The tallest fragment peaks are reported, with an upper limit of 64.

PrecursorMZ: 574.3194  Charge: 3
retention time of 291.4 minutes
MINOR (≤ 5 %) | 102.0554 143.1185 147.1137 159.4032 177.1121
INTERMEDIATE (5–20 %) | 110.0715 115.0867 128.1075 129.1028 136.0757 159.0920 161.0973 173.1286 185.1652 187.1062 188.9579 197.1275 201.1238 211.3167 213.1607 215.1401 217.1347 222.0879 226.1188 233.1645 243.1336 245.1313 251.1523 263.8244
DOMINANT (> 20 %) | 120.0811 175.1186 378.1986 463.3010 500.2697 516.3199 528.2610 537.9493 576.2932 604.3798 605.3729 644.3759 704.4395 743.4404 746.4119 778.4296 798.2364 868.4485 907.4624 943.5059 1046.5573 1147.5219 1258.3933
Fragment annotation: 175.1186 -> y1 +R; 516.3199 -> y4 +EVL; 644.3759 -> y5 +Q; 743.4404 -> y6 +V; 943.5059 -> y8 +EA; 251.1523 -> b2 +HL; 463.3010 -> b4 +LV; 778.4296 -> b6 +WE; 907.4624 -> b7 +E; 102.0554 -> imm. E; 110.0715 -> imm. H; 159.0920 -> imm. W
Possible sequences:
* HLLVWEEAVQEVLR | very high
Calculated mass: 1719.9308 Da
Precursor mass error: +3.2 ppm
Intensity explained: 37%
Observed mass: 1719.936 Da

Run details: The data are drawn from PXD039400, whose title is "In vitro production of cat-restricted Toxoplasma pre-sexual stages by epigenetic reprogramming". Organisms in this study: Homo sapiens and Toxoplasma gondii RH. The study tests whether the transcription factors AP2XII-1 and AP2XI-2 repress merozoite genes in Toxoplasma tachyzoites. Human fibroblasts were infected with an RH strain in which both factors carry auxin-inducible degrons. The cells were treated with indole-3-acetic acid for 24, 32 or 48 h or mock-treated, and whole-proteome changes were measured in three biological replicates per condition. Experimental condition: strain: RH AP2XII-1 mAID / AP2XI-2 mAID; material: infected human foreskin fibroblast cells; genotype: AP2XII-1 and AP2XI-2 conditional double knockdown (auxin-inducible degron); treatment: indole-3-acetic acid (AP2 depletion); time: 48 h; medium: DMEM with 10% fetal bovine serum. Digestion protease: trypsin. Spectra were acquired on Q Exactive HF.